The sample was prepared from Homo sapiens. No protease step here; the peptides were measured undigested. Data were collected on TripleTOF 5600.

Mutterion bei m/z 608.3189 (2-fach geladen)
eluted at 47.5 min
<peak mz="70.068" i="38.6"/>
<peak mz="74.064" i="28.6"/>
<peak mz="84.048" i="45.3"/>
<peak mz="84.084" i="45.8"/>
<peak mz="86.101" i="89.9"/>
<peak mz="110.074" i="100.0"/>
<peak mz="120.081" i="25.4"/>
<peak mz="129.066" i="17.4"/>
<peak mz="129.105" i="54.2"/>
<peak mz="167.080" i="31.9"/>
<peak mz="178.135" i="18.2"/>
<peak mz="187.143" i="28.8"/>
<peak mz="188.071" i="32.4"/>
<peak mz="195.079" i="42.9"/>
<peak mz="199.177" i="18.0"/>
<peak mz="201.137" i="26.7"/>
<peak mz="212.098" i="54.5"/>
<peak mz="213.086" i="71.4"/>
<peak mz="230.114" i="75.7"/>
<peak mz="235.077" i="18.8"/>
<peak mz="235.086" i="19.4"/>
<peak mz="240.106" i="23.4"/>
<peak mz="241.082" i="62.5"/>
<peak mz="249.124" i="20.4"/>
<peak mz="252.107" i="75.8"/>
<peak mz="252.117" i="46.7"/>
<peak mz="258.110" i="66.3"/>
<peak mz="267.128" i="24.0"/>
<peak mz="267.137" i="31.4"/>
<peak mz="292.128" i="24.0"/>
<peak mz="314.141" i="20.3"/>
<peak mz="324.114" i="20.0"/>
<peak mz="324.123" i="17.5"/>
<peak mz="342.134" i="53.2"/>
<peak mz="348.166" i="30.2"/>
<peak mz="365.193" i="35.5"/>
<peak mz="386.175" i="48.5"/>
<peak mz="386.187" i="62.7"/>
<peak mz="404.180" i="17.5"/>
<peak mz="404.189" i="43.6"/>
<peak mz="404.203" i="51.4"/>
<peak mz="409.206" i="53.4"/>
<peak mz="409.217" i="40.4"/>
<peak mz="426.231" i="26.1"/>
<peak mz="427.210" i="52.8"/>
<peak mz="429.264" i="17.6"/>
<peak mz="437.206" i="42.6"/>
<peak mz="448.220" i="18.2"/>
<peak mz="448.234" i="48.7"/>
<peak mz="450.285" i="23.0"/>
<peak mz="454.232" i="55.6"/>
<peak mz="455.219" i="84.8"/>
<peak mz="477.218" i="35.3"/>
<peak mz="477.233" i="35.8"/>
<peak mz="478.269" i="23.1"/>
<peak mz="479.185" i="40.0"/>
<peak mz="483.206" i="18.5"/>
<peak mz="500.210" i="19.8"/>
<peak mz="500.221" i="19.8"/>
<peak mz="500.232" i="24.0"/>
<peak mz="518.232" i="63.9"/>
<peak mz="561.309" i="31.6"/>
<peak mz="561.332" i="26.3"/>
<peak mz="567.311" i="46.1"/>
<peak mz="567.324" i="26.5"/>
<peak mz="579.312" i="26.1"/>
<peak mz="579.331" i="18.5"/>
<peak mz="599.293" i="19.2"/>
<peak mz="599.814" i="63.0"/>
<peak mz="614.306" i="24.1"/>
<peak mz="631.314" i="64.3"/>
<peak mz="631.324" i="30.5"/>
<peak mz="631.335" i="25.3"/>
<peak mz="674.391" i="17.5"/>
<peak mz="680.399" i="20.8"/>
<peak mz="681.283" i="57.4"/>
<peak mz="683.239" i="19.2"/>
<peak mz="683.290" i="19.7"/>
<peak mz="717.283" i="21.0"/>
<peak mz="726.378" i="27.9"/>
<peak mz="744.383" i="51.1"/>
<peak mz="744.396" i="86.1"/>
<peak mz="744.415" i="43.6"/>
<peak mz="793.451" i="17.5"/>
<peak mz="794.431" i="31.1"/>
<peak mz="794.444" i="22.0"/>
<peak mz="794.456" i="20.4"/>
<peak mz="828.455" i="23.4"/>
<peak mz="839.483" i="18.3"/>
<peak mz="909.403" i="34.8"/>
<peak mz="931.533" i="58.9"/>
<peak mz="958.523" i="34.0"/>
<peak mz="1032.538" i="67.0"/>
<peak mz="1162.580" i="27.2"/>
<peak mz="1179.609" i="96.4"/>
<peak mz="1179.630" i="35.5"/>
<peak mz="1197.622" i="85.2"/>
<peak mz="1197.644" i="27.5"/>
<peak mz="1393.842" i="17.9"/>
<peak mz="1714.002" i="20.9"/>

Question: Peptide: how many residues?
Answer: It has 10 residues.

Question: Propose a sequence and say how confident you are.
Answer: QETILLNHTF 99%

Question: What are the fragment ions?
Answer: imm. H (110.074) | imm. F (120.081) | a2 (230.114) | b2-NH3 (241.082) | y2-H2O (249.124) | b2 (258.110) | y2 (267.137) | b3-NH3 (342.134) | internal LNH (365.193) | y3-H2O (386.187) | y3 (404.189) | b4-H2O (454.232) | b4-NH3 (455.219) | y4-H2O (500.221) | y4 (518.232) | b5-H2O (567.311) | p-NH3++ (599.814) | y5 (631.324) | b6-H2O (680.399) | y6-H2O (726.378) | y6 (744.396) | b7-H2O (794.444) | y7-H2O (839.483) | y8 (958.523) | b9-H2O (1032.538)

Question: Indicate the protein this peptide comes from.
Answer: Aconitate hydratase, mitochondrial (ACO2, Q99798), residues 749 to 758.

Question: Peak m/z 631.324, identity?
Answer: m/z 631.324 corresponds to y5, i.e. the last 5 residues (LNHTF), charge 1+.